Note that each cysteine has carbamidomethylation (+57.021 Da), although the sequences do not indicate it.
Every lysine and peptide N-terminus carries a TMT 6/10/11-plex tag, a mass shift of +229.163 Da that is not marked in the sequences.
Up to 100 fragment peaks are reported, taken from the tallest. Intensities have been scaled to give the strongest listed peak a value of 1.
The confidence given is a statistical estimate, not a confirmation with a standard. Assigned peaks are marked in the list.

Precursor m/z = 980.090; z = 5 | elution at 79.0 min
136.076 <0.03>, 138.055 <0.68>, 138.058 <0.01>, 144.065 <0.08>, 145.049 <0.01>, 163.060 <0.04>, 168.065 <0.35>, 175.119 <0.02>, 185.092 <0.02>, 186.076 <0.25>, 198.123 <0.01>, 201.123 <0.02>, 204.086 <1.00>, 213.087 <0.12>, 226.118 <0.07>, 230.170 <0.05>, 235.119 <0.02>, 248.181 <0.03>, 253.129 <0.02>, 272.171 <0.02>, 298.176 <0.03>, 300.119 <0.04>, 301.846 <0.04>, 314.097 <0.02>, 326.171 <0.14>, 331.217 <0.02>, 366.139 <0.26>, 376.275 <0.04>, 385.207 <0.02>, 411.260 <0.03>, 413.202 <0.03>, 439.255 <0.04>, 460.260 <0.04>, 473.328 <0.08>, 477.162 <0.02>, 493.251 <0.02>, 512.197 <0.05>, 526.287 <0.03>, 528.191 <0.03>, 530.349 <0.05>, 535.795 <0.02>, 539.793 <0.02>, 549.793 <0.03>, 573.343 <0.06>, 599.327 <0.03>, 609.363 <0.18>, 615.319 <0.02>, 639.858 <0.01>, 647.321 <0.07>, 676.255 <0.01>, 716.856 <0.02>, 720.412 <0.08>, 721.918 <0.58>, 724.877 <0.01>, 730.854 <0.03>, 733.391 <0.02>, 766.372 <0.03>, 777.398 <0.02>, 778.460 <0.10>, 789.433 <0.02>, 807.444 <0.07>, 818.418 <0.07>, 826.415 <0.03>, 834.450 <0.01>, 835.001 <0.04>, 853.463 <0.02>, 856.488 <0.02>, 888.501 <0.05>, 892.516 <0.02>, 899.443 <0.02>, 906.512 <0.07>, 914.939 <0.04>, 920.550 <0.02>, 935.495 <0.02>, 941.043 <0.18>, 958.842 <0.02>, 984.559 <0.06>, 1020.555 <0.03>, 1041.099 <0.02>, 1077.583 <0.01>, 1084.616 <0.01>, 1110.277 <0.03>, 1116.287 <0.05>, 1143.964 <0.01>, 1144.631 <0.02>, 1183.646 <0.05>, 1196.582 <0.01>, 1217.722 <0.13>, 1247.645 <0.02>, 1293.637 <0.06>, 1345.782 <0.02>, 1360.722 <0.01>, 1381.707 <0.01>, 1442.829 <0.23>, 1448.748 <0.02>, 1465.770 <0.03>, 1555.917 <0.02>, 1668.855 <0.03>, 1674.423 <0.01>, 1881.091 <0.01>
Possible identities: no confident match

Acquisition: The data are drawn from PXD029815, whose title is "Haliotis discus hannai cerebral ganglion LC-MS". Derived from Haliotis discus hannai. Experimental condition: run type: fraction series; material: cerebral ganglion; time of day: 00:00 (group D) and 12:00 (group L) mixed in TMT set. Enzymatic digestion was performed using trypsin. Instrument: LTQ FT; fragmentation: HCD.